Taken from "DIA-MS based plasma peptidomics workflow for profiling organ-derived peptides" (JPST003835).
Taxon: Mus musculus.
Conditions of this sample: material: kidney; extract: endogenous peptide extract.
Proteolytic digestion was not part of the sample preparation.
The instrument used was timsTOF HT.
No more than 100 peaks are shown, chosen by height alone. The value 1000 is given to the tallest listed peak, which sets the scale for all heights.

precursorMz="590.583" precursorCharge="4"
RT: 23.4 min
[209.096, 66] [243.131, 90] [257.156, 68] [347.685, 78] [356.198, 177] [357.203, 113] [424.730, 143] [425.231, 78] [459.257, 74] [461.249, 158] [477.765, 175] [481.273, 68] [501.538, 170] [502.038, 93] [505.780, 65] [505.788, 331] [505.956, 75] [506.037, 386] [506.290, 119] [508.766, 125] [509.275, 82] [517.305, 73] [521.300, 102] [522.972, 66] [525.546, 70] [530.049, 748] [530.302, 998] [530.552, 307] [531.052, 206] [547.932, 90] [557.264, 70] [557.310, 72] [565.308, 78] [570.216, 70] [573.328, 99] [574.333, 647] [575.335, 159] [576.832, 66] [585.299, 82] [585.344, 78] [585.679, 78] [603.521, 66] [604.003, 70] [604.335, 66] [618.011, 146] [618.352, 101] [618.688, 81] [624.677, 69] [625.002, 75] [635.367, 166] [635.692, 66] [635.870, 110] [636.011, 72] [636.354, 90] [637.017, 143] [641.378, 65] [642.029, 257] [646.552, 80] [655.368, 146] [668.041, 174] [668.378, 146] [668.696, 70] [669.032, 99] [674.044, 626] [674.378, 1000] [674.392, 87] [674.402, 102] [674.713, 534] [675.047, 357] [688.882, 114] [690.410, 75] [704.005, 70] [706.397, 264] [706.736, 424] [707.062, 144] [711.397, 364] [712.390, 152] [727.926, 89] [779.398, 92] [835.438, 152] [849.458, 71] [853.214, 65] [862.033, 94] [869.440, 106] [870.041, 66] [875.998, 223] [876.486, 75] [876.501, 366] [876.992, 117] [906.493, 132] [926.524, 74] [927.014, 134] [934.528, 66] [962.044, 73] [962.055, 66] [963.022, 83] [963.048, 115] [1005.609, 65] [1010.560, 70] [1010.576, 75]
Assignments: [(574.333, "y5+"), (711.397, "y6+"), (356.198, "y6++"), (424.730, "y7++"), (508.766, "y9++"), (565.308, "y10++"), (522.972, "y14+++"), (875.998, "y16++"), (926.524, "y17++"), (618.011, "y17+++"), (962.044, "y18++"), (1010.560, "y19++"), (674.044, "y19+++"), (505.788, "y19++++"), (706.397, "y20+++"), (530.049, "y20++++"), (243.131, "b2+"), (557.310, "y5-NH3+"), (347.685, "y6-NH3++"), (712.390, "b14-NH3++"), (425.231, "y7++ 13C"), (506.037, "y19++++ 13C"), (506.290, "y19++++ 13C2"), (530.302, "y20++++ 13C"), (530.552, "y20++++ 13C2"), (575.335, "y5+ 13C"), (618.352, "y17+++ 13C"), (618.688, "y17+++ 13C2"), (674.378, "y19+++ 13C"), (674.713, "y19+++ 13C2"), (675.047, "y19+++ 13C3"), (706.736, "y20+++ 13C"), (876.501, "y16++ 13C")]
Proposed peptide: ELPPATPSPRLALPAHHNATRL
Assignment confidence: very strong
Modifications: none
Chemical formula: C105H171N33O29
Explained intensity: 59%
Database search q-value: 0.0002
Organism: Mus musculus
Order not shown by the fragments: E1-L2, P7-S8, P9-A12, P14-A15, N18-L22